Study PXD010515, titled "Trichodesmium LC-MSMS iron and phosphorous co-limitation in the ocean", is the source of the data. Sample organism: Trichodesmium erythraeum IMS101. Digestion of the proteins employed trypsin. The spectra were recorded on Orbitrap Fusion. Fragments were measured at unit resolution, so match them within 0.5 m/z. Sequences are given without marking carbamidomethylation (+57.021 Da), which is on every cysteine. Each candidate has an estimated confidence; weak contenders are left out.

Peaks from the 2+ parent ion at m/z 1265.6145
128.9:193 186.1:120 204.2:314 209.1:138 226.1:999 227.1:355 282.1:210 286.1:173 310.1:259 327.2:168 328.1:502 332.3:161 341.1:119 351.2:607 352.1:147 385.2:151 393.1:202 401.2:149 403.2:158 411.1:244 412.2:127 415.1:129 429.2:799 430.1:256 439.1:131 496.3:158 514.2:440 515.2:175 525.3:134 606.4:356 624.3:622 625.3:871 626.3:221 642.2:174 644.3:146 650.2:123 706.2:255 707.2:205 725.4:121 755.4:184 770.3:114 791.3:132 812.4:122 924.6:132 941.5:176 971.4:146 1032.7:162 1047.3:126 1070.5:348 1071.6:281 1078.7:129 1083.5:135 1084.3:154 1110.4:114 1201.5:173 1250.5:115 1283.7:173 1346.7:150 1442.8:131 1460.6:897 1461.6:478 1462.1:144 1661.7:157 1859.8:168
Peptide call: (+42.01)-TTTTPKPTTVPDFCEGIQYFGK
Posterior probability: 90%
Other possibilities: none close
Mods: acetylation on the N-terminus; Chemical formula: C114H172N26O37S; Matched intensity: 54%; Cleavages seen: 9 of 21; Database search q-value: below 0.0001; Protein: Transketolase, central region (Tery_4645, Q10VV8); Position in protein: 2-23; Taxon: Trichodesmium erythraeum; Neutral mass: 2529.214 Da
Peak identities:
mz,ion
128.9,y1-H2O
186.1,y2-H2O
204.2,y2
328.1,b3-H2O
351.2,y3
352.1,y3 M+1
429.2,b4-H2O
430.1,b4-H2O M+1
496.3,y4-H2O
514.2,y4
515.2,y4 M+1
624.3,y5-H2O
625.3,y5-NH3
626.3,y5-NH3 M+1
642.2,y5
644.3,a6
755.4,y6
812.4,y7
941.5,y8
971.4,b9
1070.5,b10
1071.6,b10 M+1
1083.5,y9-H2O
1460.6,y12
1461.6,y12 M+1